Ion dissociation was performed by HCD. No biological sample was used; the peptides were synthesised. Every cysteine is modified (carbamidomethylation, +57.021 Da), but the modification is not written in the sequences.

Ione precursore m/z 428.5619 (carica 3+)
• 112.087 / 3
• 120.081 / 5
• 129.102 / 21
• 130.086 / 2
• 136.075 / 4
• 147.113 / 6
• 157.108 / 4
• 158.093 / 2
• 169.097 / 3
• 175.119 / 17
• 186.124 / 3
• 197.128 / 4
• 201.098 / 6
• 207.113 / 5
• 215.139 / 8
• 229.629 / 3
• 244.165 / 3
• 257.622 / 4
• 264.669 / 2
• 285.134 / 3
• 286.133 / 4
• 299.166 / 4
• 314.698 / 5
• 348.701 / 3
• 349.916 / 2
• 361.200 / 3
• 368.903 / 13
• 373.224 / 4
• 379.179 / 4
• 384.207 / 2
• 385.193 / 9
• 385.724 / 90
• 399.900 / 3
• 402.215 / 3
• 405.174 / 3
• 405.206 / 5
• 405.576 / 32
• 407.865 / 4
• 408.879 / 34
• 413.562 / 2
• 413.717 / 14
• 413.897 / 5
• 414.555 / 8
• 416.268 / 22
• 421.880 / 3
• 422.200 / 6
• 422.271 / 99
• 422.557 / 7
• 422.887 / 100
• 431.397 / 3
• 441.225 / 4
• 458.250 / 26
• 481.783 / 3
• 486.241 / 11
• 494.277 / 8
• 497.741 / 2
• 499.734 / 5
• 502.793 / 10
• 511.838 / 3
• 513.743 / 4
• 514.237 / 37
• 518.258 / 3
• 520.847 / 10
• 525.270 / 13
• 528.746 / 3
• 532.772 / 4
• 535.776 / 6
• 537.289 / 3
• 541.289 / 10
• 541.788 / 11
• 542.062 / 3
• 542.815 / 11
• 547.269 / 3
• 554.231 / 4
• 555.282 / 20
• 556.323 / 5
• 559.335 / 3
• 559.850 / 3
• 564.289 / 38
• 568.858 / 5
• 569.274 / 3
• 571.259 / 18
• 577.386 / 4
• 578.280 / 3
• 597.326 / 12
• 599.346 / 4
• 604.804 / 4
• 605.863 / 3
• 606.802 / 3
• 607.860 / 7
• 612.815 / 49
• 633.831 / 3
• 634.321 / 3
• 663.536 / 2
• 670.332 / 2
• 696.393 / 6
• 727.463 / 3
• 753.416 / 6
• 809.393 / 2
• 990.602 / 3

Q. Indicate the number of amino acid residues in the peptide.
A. It contains 11 residues.

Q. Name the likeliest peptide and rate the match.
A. RGGNEGVRPWR
Certainty: 99%

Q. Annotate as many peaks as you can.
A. 112.09 imm R-NH3; 157.11 y(1)-H2O; 158.09 y(1)-NH3; 175.12 y(1); 229.63 y(3) 2+; 257.62 b(5) 2+; 286.13 b(6) 2+; 299.17 y(4)-NH3 2+; 348.70 y(5)-NH3 2+; 361.20 y(2); 385.19 b(4); 385.72 y(6) 2+; 405.21 b(8)-NH3 2+; 413.72 b(8) 2+; 422.56 precursor-H2O 3+; 422.89 precursor-NH3 3+; 441.23 y(3)-NH3; 458.25 y(3); 486.24 a(5); 514.24 b(5); 535.78 y(9) 2+; 554.23 b(6)-NH3; 555.28 b(10) 2+; 564.29 y(10) 2+; 571.26 b(6); 597.33 y(4)-NH3; 670.33 b(7); 696.39 y(5)-NH3; 753.42 y(6)-NH3; 809.39 b(8)-NH3

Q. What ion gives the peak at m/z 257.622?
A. You are looking at b(5) 2+ at m/z 257.622, which corresponds to the first 5 residues (RGGNE), charge 2+.

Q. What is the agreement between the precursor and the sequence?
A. The calculated m/z equals 428.5620; accordingly, the error equals -0.3 ppm.

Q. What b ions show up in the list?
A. b4, b5, b6, b7, b8 and b10.

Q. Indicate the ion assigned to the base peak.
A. Assignment for m/z 422.887: precursor-NH3 3+, i.e. the whole peptide after loss of ammonia.